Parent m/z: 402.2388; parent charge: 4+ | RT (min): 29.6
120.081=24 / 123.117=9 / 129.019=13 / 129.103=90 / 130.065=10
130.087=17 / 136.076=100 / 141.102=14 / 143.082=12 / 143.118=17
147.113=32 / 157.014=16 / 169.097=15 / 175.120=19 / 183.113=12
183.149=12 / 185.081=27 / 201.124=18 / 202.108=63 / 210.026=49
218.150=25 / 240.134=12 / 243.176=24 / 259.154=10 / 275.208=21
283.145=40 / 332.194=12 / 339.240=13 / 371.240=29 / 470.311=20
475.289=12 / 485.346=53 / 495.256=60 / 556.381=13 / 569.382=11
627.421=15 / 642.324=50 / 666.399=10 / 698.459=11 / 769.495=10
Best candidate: LDKPNTPAAAAAPIKK (prob. 90%)
Modified residues: none
Explained intensity: 32%
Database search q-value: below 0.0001
Protein: Uncharacterized protein (Esi_0035_0078, D7FYU6)
Species: Ectocarpus siliculosus
Peaks accounted for:
120.081=24 <?> / 123.117=9 <?> / 129.019=13 <?> / 129.103=90 <y1-H2O> / 130.065=10 <?>
130.087=17 <y1-NH3> / 136.076=100 <?> / 141.102=14 <?> / 143.082=12 <?> / 143.118=17 <?>
147.113=32 <y1> / 157.014=16 <?> / 169.097=15 <?> / 175.120=19 <?> / 183.113=12 <?>
183.149=12 <?> / 185.081=27 <?> / 201.124=18 <a2> / 202.108=63 <?> / 210.026=49 <?>
218.150=25 <?> / 240.134=12 <PAA internal> / 243.176=24 <y4^2> / 259.154=10 <?> / 275.208=21 <y2>
283.145=40 <?> / 332.194=12 <?> / 339.240=13 <PIK internal> / 371.240=29 <?> / 470.311=20 <?>
475.289=12 <?> / 485.346=53 <y4> / 495.256=60 <?> / 556.381=13 <y5> / 569.382=11 <?>
627.421=15 <y6> / 642.324=50 <?> / 666.399=10 <?> / 698.459=11 <y7> / 769.495=10 <y8>

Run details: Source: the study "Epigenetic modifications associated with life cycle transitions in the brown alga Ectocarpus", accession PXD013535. The sample derives from Ectocarpus siliculosus. Sample conditions: strain: Ec32; material: histones from isolated nuclei; extract: acid-extracted histones, SDS-PAGE gel band, protease digest. Proteins were subjected to digestion with trypsin. Fragment spectra were generated by HCD and measured on Q Exactive HF-X.